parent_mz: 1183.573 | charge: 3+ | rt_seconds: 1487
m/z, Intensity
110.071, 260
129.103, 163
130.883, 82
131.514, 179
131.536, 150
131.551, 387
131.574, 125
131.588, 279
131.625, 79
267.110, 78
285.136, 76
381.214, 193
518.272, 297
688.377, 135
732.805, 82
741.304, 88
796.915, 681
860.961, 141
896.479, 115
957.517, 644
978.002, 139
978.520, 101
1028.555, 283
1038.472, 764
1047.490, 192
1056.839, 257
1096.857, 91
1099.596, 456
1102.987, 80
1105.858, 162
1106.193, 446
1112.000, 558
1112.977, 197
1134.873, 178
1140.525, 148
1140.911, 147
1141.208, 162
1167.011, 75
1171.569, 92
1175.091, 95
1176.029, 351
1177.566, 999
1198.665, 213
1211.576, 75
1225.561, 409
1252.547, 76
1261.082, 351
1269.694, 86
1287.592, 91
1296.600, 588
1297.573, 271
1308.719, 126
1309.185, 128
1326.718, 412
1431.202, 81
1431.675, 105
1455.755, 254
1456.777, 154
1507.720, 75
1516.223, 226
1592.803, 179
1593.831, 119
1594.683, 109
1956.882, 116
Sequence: EVEESDEDRYQTIYAKHEGAVAAPTAGLHFSK
Posterior probability: 90%
Mods: none; Formula: C155H234N42O54; Calculated mass: 3547.6856 Da; Share of listed intensity explained: 68%; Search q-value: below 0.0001; Species: Cellulophaga lytica; Order taken from the database: E1-T12, P24-A26, G27-L28, F30-K32
Labelled peaks:
- y3, 381.21
- y4, 518.27
- y6, 688.38
- y9, 957.52
- y10, 1028.56
- y11, 1099.60
- y12, 1198.67
- y13, 1269.69
- y14, 1326.72
- y15, 1455.76
- y16, 1592.80
- y16²⁺, 796.92
- y17²⁺, 860.96
- y18²⁺, 896.48
- y19²⁺, 978.00
- b12²⁺, 741.30
- b13, 1594.68
- b16, 1956.88
- b18²⁺, 1112.00
- b20²⁺, 1176.03
- b21²⁺, 1225.56
- b22²⁺, 1261.08
- b23²⁺, 1296.60
- b28²⁺, 1516.22
- y1-H2O, 129.10
- y14-H2O, 1308.72
- b17-H2O²⁺, 1038.47
- b18-H2O²⁺, 1102.99
- b20-H2O²⁺, 1167.01
- b23-H2O²⁺, 1287.59
- b28-NH3²⁺, 1507.72
- prec-H2O³⁺, 1177.57
- int HE, 267.11
- int HF, 285.14
- H immonium, 110.07

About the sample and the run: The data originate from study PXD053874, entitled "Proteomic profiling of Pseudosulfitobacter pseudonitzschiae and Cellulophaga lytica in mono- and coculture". The study covers Cellulophaga lytica and Pseudosulfitobacter pseudonitzschiae. Recorded for this sample: material: cells from agar colonies; medium: RMAR agar (1.2% agar). The peptides come from proteins digested with trypsin. Instrument: Orbitrap Exploris 480 (fragmentation by HCD).